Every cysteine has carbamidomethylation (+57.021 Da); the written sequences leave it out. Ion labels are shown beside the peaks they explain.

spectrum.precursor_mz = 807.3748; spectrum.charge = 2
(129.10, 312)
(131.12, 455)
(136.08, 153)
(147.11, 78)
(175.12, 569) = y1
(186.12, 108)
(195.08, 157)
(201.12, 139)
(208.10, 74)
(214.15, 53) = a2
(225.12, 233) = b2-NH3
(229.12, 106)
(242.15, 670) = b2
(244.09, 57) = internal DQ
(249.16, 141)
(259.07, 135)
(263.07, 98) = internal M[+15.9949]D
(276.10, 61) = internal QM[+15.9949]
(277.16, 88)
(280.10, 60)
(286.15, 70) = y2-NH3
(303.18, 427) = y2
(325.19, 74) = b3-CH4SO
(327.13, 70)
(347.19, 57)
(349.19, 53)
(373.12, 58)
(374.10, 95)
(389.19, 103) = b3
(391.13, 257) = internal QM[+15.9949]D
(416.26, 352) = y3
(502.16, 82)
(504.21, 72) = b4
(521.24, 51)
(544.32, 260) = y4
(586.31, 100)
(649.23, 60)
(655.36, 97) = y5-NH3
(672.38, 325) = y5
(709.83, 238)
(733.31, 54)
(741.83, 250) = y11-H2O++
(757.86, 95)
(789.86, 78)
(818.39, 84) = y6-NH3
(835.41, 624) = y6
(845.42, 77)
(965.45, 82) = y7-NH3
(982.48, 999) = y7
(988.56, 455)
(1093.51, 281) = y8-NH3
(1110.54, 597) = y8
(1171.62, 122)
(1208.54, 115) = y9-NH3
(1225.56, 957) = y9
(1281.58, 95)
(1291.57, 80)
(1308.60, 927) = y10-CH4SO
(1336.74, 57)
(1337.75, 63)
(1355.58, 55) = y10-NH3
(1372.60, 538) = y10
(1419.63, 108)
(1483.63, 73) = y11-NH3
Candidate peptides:
#1 IQM[+15.9949]DQFM[+31.9898]QQLQR (confidence 90%)
Molecular formula: C66H108N20O23S2; Explained intensity: 69%; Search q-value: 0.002; Organism: Homo sapiens; Order not fixed by the main ion series: I1-Q2

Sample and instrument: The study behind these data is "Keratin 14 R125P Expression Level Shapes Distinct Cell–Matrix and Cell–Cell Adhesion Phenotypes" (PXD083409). The sample originates from Homo sapiens. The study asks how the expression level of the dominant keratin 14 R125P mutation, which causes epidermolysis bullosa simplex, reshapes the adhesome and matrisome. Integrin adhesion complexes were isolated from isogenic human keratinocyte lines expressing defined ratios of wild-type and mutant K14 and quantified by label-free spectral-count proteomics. Recorded for this sample: material: integrin adhesion complexes from keratinocytes; time: 72 h culture; extract: DTBP-crosslinked integrin adhesion complex isolation, in-gel trypsin digestion. For digestion, trypsin was used. Spectrometer: Q Exactive HF.